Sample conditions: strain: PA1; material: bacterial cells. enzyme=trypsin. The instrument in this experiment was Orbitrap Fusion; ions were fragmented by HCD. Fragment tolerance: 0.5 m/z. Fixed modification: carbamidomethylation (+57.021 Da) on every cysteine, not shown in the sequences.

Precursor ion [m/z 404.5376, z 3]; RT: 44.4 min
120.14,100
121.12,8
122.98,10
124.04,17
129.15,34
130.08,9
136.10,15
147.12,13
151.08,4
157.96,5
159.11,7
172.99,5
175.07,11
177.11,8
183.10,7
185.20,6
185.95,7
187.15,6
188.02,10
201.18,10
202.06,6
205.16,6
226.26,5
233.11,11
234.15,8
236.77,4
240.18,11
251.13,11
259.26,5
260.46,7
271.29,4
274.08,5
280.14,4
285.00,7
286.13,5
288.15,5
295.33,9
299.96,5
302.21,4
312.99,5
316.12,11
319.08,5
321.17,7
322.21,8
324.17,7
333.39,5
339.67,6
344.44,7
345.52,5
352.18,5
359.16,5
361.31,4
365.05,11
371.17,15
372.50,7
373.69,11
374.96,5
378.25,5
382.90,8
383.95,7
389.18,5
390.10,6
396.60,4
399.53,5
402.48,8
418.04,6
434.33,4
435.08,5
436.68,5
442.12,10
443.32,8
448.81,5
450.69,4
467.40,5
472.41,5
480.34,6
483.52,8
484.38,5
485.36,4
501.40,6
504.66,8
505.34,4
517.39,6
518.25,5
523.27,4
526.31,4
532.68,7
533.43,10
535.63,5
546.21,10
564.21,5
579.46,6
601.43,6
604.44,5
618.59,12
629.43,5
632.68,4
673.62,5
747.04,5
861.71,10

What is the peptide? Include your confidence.
1) FGM(ox)DDLEKLK, very strong, 98%

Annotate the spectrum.
120.14 (immonium F), 129.15 (y1-H2O), 371.17 (y3-NH3), 147.12 (y1), 316.12 (y5++), 373.69 (y6++), 533.43 (b9++), 177.11 (a2), 517.39 (y4), 205.16 (b2), 352.18 (b3)

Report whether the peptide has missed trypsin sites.
1 in total, after K8.